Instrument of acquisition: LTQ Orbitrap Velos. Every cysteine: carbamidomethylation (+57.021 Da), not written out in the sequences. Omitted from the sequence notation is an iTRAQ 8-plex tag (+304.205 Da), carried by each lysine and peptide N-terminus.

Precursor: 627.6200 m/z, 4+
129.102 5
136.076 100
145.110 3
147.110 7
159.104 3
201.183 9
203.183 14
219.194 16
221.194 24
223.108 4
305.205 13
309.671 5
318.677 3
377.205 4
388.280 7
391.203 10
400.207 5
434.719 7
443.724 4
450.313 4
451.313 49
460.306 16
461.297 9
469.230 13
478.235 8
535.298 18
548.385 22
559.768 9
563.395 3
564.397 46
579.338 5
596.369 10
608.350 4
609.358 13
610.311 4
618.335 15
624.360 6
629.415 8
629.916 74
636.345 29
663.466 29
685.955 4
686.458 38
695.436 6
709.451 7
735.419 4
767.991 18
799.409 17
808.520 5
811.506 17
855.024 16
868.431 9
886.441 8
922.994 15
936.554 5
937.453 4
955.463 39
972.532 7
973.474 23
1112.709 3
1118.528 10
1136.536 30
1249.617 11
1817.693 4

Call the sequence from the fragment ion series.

The neutral mass of the precursor (m/z 627.6200, 4+) is 2506.451 Da.

With water plus a proton (19.018) as the starting point, the y ladder from the C-terminus reads:
y1 451.313: +432.295 = K(+304.21)
y2 564.397: +113.084 = L/I
y3 663.466: +99.069 = V
Beyond the last y ion, up to the whole peptide (MH+): 1843.99 = residues not identified by this step

The b series goes from the N-terminus, and its starting value is a proton (1.007):
b2 535.298: +534.291 = a gap that could be E + T, after taking off the terminal +304.21
b3 636.345: +101.047 = T
b4 799.409: +163.064 = Y
b5 886.441: +87.032 = S
b6 973.474: +87.033 = S
b7 1136.536: +163.062 = Y
b8 1249.617: +113.081 = L/I

Across the two ladders, b 1249.617 to the complement of y 663.466: 595.38 = a gap that could be K(+304.21) + Y

These steps get as far as [534.291]TYSSYL[595.38]VLK, leaving the gaps open. L stands for leucine or isoleucine, which have the same mass.

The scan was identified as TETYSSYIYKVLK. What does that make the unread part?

534.291 Da is [iTRAQ8plex]-TE, whose residues add up to 534.296.
595.38 Da is YK[iTRAQ8plex], whose residues add up to 595.364.
Peptide mass: 2506.445 Da (calculated).

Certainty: 99%
Peaks accounted for:
136.076	Y immonium
629.916	y5^2+
451.313	y1
564.397	y2
955.463	b6-18
686.458	y6^2+
1136.536	b7
663.466	y3
636.345	b3
973.474	b6
548.385	y4^2+
535.298	b2
767.991	y7^2+
799.409	b4
811.506	y8^2+
855.024	y9^2+
618.335	b3-18
922.994	b10^2+
1249.617	b8
596.369	int YK
1118.528	b7-18
868.431	b5-18
886.441	b5
709.451	int IYK
972.532	b11^2+
695.436	int YKV
808.520	int IYKV
936.554	y10^2+
608.350	a3